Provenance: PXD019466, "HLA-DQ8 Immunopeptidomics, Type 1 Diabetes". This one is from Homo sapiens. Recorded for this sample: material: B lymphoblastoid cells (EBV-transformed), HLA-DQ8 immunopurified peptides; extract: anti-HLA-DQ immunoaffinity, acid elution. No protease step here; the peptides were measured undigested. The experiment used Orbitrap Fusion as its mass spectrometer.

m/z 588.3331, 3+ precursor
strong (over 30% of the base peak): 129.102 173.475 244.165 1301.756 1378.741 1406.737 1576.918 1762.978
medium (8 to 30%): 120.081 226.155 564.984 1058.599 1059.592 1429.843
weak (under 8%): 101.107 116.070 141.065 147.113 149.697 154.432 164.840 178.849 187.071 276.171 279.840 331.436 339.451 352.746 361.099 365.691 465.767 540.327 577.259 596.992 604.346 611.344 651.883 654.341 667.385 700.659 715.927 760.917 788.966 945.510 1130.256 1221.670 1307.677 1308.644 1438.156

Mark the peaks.
- y1 +K, 147.113
- y2 +P, 244.165
- y12, 1301.756
- y13 +K, 1429.843
- y14 +F, 1576.918
- y14++, 788.966
- b2 +AD, 187.071
- b5 +FKD, 577.259
- b12, 1307.677
- b12++, 654.341
- b13 +V, 1406.737
- y1-H2O, 129.102
- y2-H2O, 226.155
- a13, 1378.741
- p, 1762.978
- internal-FK, 276.171
- immonium K, 101.107
- immonium F, 120.081

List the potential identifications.
ADFKDALARVYGVIPK
Est. probability: 99%
Lower-ranked matches: -

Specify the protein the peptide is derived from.
Ribonuclease T2 (RNASET2, O00584), residues 166 to 181.

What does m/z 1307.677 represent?
The signal at m/z 1307.677 is annotated b12: the first 12 residues (ADFKDALARVYG), charge 1+.

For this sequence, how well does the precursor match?
The deviation from the calculated m/z of 588.3332 is -0.2 ppm.